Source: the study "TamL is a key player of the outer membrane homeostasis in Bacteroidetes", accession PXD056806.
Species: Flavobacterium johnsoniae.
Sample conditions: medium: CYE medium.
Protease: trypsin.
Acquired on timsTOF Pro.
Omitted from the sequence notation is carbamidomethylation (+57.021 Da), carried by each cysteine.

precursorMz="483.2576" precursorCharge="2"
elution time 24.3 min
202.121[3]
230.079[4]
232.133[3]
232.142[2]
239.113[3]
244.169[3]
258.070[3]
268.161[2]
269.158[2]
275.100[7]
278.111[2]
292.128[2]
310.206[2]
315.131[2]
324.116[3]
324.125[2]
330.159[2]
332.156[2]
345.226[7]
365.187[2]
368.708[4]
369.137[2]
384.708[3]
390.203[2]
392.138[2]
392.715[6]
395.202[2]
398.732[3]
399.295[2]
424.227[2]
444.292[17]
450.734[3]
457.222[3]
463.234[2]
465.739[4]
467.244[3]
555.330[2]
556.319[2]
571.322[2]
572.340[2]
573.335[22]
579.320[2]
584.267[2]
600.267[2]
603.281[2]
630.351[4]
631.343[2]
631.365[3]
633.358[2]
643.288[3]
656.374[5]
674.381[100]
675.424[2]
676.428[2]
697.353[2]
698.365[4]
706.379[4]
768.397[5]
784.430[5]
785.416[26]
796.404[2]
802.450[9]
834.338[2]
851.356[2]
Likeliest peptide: YQTEVLGR (0.99)
Mods: none
Theoretical neutral mass: 964.4978 Da
Precursor error: +3.0 ppm
Protein match: TonB-linked outer membrane protein, SusC/RagA family (SAMN05444388_101374, A0A1M5GE35)
Protein positions: 927-934
Protein's organism: Flavobacterium johnsoniae
Cleavage: one end was not made by the enzyme
Order not shown by the fragments: G7-R8
Labelled peaks: y2 232.142; b2-NH3 275.100; b2 292.128; y3 345.226; a3 365.187; y7-H2O^2+ 392.715; y4 444.292; y5-H2O 555.330; y5-NH3 556.319; y5 573.335; b5-H2O 603.281; y6-H2O 656.374; y6 674.381; y7-H2O 784.430; y7-NH3 785.416; y7 802.450